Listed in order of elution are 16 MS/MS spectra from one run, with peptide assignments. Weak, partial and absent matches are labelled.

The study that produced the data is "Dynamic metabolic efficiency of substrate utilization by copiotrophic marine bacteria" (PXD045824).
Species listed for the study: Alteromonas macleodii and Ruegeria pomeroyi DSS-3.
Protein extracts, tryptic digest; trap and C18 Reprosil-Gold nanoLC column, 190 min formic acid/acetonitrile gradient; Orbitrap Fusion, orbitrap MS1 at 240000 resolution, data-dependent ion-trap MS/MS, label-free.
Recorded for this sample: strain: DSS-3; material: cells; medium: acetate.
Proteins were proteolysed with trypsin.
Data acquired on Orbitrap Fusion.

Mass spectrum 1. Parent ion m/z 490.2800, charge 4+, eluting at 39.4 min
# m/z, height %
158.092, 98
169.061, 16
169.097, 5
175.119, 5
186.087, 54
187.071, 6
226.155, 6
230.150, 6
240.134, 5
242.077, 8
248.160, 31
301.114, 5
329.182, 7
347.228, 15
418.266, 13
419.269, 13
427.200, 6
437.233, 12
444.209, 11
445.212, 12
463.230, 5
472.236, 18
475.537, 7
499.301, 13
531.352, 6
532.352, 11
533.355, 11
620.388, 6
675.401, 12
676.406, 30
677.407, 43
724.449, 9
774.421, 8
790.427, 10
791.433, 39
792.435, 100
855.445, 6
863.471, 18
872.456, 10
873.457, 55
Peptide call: unknown

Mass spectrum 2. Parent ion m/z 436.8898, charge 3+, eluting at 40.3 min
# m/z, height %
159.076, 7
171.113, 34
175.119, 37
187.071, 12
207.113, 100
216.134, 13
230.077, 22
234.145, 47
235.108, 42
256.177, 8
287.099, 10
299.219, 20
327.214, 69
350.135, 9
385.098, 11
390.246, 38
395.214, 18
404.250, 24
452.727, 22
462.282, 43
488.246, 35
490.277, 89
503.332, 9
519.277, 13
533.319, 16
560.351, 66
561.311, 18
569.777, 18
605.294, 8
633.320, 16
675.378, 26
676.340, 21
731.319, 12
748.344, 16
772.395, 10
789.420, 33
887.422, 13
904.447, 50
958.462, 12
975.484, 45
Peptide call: no peptide assigned

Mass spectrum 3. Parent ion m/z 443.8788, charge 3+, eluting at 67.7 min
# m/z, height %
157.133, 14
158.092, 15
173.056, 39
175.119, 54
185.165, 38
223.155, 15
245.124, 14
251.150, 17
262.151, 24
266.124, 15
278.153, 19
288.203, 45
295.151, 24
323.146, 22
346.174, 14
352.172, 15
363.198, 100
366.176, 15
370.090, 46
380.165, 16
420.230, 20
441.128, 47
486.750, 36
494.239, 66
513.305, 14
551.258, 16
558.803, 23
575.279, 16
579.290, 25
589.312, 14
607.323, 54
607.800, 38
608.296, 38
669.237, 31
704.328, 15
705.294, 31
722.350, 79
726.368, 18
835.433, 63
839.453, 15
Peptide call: N[Deamidated]GGGAHLDLMTSR 98%
Error: +0.2 ppm | Cleavages seen: 10 of 12 | Source protein: Ornithine cyclodeaminase/mu-crystallin family protein (SPO3821, Q5LLV0)
Ions assigned: 158.092 (y1-NH3), 173.056 (b2), 175.119 (y1), 223.155 (int(HL-CO)), 245.124 (y2-NH3), 251.150 (int(HL)), 262.151 (y2), 266.124 (int(GAH)), 323.146 (int(GGAH)), 346.174 (y3-NH3), 363.198 (y3), 366.176 (int(HLD)), 486.750 (y8++), 494.239 (y4), 579.290 (y11++), 589.312 (y5-H2O), 607.323 (y5), 607.800 (y12++), 608.296 (y12++ iso1), 705.294 (b8-H2O), 722.350 (y6), 835.433 (y7)

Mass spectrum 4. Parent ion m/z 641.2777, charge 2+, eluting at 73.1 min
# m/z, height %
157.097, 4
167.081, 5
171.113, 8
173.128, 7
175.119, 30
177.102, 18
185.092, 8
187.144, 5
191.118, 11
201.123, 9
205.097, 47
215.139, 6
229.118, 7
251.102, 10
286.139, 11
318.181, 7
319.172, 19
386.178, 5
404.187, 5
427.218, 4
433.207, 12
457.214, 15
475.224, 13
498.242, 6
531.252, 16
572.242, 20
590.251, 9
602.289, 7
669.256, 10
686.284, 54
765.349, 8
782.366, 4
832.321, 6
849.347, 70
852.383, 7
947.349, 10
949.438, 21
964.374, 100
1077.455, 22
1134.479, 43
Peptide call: FGLDYND[Dehydrated]ANDR 45% or FGLDYNDAND[Dehydrated]R 40%
The peaks do not settle the modification site.
Source protein: Outer membrane porin (SPO3430, Q5LMY2)
Ions assigned, assuming the first: 171.113 (int(GL)), 175.119 (y1), 177.102 (a2), 201.123 (int(LD-CO)), 205.097 (b2), 229.118 (int(LD)), 286.139 (int(GLD)), 318.181 (b3), 386.178 (y3-H2O), 404.187 (y3), 433.207 (b4), 457.214 (y4-H2O), 475.224 (y4), 572.242 (y5), 669.256 (y6-NH3), 686.284 (y6), 832.321 (y7-NH3), 849.347 (y7), 947.349 (y8-NH3), 964.374 (y8), 1077.455 (y9), 1134.479 (y10)

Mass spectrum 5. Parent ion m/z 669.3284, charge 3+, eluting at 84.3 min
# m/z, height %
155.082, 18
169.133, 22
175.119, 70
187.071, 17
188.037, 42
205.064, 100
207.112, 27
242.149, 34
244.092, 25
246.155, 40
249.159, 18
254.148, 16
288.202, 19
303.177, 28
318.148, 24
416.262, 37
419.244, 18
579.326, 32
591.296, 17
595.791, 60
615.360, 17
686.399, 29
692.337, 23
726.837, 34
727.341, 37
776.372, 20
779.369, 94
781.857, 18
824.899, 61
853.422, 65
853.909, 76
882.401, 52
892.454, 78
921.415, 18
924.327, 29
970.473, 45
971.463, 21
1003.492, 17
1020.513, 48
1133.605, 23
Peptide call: ADLGPVFDSRDTGELEQR with an M+1 precursor 90%
Cleavages seen: 7 of 17 | Source protein: RES domain-containing protein (SPOA0142, Q5LL85)
Ions assigned: 175.119 (y1), 187.071 (b2), 254.148 (int(GPV)), 303.177 (y2), 595.791 (y10++), 726.837 (y12++), 727.341 (y12++ iso1), 776.372 (y13++), 824.899 (y14++)

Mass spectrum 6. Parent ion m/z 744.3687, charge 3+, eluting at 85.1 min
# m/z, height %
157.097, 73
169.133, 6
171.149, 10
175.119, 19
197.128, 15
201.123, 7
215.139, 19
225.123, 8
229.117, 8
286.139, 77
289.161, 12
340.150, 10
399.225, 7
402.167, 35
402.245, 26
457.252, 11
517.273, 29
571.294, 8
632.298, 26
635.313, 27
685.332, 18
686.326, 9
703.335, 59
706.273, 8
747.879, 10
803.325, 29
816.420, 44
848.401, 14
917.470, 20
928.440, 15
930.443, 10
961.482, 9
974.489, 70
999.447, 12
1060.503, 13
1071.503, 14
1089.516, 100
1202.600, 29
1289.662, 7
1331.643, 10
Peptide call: DGRVEQVGSPLELYNNPANR with an M+3 precursor 65% or DGRVEQ[Deamidated]VGSPLELYNNPANR with an M+2 precursor 15% or DGRVEQVGSPLELYN[Deamidated]NPANR with an M+2 precursor 10%
The extra dalton could be deamidation or an isotope peak.
Source protein: Sugar ABC transporter, ATP-binding protein (SPO1835, Q5LSD3)
Ions assigned, assuming the first: 175.119 (y1), 289.161 (y2), 457.252 (y4), 571.294 (y5), 685.332 (b6), 848.401 (y7), 928.440 (b9), 961.482 (y8)

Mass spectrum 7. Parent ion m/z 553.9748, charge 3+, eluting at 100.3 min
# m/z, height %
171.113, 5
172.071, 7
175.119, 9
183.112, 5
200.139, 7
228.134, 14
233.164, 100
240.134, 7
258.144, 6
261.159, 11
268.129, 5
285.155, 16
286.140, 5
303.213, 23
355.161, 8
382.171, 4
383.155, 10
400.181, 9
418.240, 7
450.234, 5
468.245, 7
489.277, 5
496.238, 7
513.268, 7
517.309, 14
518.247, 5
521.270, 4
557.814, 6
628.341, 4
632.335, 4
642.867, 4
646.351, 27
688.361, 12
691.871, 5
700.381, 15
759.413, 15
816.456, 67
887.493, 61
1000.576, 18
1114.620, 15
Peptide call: FIN[Deamidated]GLNLAGIEVDRK 99%
Error: +2.0 ppm | Cleavages seen: 10 of 14 | Source protein: Large ribosomal subunit protein bL20 (rplT, Q5LMG5)
Ions assigned: 171.113 (int(GL)), 200.139 (int(LN-CO)), 228.134 (int(LN)), 233.164 (a2), 261.159 (b2), 285.155 (int(GLN)), 286.140 (int(IN[Deamidated]G)), 303.213 (y2), 400.181 (int(N[Deamidated]GLN)), 418.240 (y3), 517.309 (y4), 557.814 (y10++), 628.341 (y5-H2O), 642.867 (y12++), 646.351 (y5), 691.871 (y13-NH3++), 700.381 (y13++), 816.456 (y7), 887.493 (y8), 1000.576 (y9), 1114.620 (y10)

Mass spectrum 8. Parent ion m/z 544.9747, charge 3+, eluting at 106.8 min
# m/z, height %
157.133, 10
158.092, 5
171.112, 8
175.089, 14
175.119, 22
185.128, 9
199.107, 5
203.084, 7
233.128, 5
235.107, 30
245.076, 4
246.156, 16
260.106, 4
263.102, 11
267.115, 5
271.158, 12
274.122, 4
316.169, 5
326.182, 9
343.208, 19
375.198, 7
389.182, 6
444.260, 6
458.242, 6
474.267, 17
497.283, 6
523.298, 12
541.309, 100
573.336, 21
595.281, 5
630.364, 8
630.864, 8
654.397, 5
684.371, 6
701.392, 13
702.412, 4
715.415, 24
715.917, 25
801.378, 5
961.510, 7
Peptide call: AMGLNALYSLAPVRR with an M+1 precursor 85%
Cleavages seen: 5 of 14 | Source protein: 2-octaprenyl-6-methoxyphenol hydroxylase, putative (SPO1371, Q5LTP2)
Ions assigned: 158.092 (y1-NH3), 175.089 (a2), 175.119 (y1), 203.084 (b2), 260.106 (b3), 573.336 (y10++), 630.364 (y11++), 630.864 (y11++ iso1), 715.415 (y13++), 715.917 (y13++ iso1)

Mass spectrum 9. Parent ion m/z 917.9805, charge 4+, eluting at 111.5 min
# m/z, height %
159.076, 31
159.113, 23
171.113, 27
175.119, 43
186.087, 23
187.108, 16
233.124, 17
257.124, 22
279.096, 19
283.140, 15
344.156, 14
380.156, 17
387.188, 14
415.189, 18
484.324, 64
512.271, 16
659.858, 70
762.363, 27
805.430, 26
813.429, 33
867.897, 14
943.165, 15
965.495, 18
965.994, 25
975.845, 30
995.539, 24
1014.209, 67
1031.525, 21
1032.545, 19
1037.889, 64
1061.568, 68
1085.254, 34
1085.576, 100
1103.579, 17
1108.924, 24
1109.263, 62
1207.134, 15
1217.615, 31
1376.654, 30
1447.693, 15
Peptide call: SAGQAAAAGGVTTIITRPDTNPAIDTPEALEFVTRR with an M+1 precursor 80% or SAGQAAAAGGVTTIITRPDTN[Deamidated]PAIDTPEALEFVTRR 10%
The extra dalton could be deamidation or an isotope peak.
Source protein: Dihydroorotase, multifunctional complex type (SPO0284, Q5LX78)
Ions assigned, assuming the first: 159.076 (b2), 175.119 (y1), 186.087 (int(GQ)), 257.124 (int(AGQ)), 283.140 (int(NPA)), 344.156 (b4), 415.189 (b5), 484.324 (int(IITR)), 659.858 (y11++), 943.165 (y25+++), 965.495 (y17++), 965.994 (y17++ iso1), 1014.209 (y28+++), 1037.889 (y29+++), 1085.254 (y31+++), 1103.579 (y9-NH3), 1108.924 (y32+++), 1109.263 (y32+++ iso1), 1217.615 (b26-NH3++)

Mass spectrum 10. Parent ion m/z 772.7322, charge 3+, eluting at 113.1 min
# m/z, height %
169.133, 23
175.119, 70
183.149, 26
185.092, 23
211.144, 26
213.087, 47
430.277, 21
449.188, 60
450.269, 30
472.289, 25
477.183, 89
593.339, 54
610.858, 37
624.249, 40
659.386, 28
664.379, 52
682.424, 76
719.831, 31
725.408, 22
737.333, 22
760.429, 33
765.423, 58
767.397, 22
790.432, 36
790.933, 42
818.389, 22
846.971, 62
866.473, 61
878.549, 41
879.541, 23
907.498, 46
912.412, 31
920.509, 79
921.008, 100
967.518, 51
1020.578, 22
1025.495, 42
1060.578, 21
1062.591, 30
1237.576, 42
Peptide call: AN[Ammonia-loss]GGGHFLMLDRGEPVPLPSLR 35%
Ions assigned: 175.119 (y1), 449.188 (a6), 472.289 (y4), 477.183 (b6), 610.858 (y11++), 624.249 (b7), 682.424 (y6), 719.831 (b14++), 737.333 (b8), 790.432 (y14++), 790.933 (y14++ iso1), 846.971 (y15++), 878.549 (y8), 920.509 (y16++), 921.008 (y16++ iso1)

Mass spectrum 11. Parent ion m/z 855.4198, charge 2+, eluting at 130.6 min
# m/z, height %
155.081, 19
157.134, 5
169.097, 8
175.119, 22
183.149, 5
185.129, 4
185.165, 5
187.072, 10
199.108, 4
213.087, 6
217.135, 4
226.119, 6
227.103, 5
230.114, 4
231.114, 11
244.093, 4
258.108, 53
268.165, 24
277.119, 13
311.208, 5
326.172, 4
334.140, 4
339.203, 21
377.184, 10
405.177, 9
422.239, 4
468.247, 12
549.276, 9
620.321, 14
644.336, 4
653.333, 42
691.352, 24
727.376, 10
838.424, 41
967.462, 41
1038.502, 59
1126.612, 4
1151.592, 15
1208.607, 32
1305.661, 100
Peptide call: AGEFPGLAEFAATMAAR 99%
Error: +0.4 ppm | Cleavages seen: 11 of 16 | Source protein: glutathione transferase (SPO1257, Q5LU03)
Ions assigned: 155.081 (int(PG)), 157.134 (int(LA-CO)), 175.119 (y1), 185.129 (int(LA)), 187.072 (int(GE)), 230.114 (a3), 258.108 (b3), 268.165 (int(PGL)), 277.119 (int(EF)), 334.140 (int(GEF)), 339.203 (int(PGLA)), 377.184 (a4), 405.177 (b4), 468.247 (int(PGLAE)), 549.276 (y5), 620.321 (y6), 653.333 (y13++), 691.352 (y7), 838.424 (y8), 967.462 (y9), 1038.502 (y10), 1151.592 (y11), 1208.607 (y12), 1305.661 (y13)

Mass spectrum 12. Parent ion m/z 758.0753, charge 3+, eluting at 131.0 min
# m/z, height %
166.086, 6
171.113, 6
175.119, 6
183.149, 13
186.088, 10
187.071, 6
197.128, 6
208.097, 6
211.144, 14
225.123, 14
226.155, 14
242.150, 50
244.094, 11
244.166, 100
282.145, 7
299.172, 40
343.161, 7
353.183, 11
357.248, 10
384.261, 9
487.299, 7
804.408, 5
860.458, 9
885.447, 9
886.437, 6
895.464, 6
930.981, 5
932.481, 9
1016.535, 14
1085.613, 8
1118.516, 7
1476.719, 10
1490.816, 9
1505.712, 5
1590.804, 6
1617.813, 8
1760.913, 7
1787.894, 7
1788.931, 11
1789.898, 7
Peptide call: no confident match

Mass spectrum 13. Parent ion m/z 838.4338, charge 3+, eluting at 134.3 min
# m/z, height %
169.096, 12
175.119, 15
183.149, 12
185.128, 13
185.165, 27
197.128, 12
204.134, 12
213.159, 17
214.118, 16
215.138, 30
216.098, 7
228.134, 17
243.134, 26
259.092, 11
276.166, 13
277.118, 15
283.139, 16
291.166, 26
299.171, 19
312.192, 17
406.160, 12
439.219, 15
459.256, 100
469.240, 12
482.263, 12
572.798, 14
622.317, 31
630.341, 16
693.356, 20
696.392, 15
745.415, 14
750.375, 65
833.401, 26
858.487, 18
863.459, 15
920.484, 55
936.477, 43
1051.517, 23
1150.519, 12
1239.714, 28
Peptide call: ELVDATGFPITSTLM[Oxidation]GLGAYPASGK with an M+1 precursor 90%
Cleavages seen: 10 of 24 | Source protein: Acetolactate synthase (ilvB, Q3V7J4)
Ions assigned: 169.096 (int(PA)), 185.165 (int(LV-CO)), 204.134 (y2), 213.159 (int(LV)), 215.138 (a2), 216.098 (int(ASG)), 228.134 (int(GLG)), 243.134 (b2), 291.166 (y3), 299.171 (int(GLGA)), 312.192 (int(PIT)), 439.219 (b4-H2O), 459.256 (y5), 622.317 (y6), 693.356 (y7), 750.375 (y8), 833.401 (b8), 863.459 (y9), 920.484 (y10)

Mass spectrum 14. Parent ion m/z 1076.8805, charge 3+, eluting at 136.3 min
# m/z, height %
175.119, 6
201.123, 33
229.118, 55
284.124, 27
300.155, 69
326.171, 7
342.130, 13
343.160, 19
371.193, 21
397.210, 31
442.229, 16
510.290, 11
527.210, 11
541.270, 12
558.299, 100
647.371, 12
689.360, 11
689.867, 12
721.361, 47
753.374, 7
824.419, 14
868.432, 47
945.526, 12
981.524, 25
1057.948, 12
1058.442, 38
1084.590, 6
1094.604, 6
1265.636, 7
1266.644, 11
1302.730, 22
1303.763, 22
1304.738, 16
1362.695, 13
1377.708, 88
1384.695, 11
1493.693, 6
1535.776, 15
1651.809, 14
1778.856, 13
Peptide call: VEAAAPEDANLLALAGADGTPGELLFYPAGTGR with an M+1 precursor 90%
Cleavages seen: 14 of 32 | Source protein: Transcriptional regulator, AraC family (SPO1161, Q5LU94)
Ions assigned: 175.119 (y1), 201.123 (a2), 229.118 (b2), 284.124 (int(PGE)), 300.155 (b3), 342.130 (int(PED)), 343.160 (int(EAAA)), 371.193 (b4), 397.210 (int(PGEL)), 442.229 (b5), 510.290 (int(PGELL)), 527.210 (int(PEDAN)), 541.270 (y6-NH3), 558.299 (y6), 689.360 (y13++), 689.867 (y13++ iso1), 721.361 (y7), 868.432 (y8), 981.524 (y9), 1094.604 (y10), 1265.636 (b13), 1266.644 (b13 iso1), 1377.708 (y13), 1384.695 (y28-H2O++), 1535.776 (y15), 1778.856 (y18)

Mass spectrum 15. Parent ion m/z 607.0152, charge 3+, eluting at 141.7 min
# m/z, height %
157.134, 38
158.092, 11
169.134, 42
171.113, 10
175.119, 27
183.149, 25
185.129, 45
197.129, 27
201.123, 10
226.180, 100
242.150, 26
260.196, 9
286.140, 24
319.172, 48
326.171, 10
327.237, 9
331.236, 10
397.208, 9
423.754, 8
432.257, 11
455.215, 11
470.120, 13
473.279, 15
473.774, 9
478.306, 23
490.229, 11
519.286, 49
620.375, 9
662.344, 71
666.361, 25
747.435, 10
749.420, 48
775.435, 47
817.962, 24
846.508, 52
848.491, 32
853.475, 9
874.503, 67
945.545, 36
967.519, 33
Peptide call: LAGLIGDLVPVEAAFALK, carrying a sodium ion in place of a proton (+21.982 Da) at an undetermined site 90%
Source protein: NADH-quinone oxidoreductase (nuoG, Q5LPS5)
Ions assigned: 157.134 (a2), 169.134 (int(VP-CO)), 171.113 (int(GL)), 185.129 (b2), 197.129 (int(VP)), 242.150 (b3), 260.196 (y2), 326.171 (int(PVE)), 331.236 (y3), 397.208 (int(PVEA)), 473.279 (y9++), 478.306 (y4), 620.375 (y6), 662.344 (b7), 747.435 (a8), 749.420 (y7), 775.435 (b8), 817.962 (y16++), 846.508 (a9), 848.491 (y8), 853.475 (y17++), 874.503 (b9), 945.545 (y9)

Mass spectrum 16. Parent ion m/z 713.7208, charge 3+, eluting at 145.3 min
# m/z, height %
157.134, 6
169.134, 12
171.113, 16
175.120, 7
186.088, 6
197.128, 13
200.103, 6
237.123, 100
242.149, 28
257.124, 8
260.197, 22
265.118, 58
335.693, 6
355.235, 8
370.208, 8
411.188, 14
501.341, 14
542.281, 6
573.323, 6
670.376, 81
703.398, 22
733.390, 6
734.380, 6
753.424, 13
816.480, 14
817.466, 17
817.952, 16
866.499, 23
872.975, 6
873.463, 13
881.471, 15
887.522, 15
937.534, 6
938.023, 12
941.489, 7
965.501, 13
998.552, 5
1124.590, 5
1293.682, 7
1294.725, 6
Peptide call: no confident match